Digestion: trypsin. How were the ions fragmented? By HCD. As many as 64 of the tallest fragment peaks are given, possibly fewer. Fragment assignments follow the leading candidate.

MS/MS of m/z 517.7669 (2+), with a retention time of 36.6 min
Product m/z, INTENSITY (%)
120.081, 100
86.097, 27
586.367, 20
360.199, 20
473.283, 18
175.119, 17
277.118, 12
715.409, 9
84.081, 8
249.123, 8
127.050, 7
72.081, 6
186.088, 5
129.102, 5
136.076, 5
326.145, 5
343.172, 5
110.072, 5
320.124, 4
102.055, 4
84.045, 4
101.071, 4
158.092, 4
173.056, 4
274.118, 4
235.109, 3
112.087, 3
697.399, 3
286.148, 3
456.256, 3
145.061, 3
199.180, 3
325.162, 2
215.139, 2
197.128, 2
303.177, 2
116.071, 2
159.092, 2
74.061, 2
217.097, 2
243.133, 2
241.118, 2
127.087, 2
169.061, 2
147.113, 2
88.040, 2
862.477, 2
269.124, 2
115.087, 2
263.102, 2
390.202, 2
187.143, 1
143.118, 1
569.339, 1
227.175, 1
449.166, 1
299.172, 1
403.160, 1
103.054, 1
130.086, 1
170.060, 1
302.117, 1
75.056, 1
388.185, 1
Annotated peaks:
84.045: imm. E-H2O
86.097: imm. L/I
88.040: imm. D
101.071: imm. Q
102.055: imm. E
112.087: imm. R-NH3
120.081: imm. F
145.061: a2+
158.092: y1-NH3+
173.056: b2+
175.119: y1+
186.088: internal-GQ
199.180: internal-LL-CO
215.139: internal-EL-CO
227.175: internal-LL
235.109: internal-DF-CO
243.133: internal-EL
249.123: internal-FE-CO
263.102: internal-DF
277.118: internal-FE
286.148: y2-NH3+
299.172: internal-LGQ
302.117: b3-H2O+
303.177: y2+
320.124: b3+
343.172: y3-NH3+
360.199: y3+
390.202: internal-FEL
449.166: b4+
456.256: y4-NH3+
473.283: y4+
569.339: y5-NH3+
586.367: y5+
697.399: y6-H2O+
715.409: y6+
862.477: y7+
Best hit: GDFELLGQR, 99%
PTMs: none | Elemental formula: C45H71N13O15 | Theoretical neutral mass: 1033.5193 Da | Intensity explained: 80% | Order taken from the database: G1-D2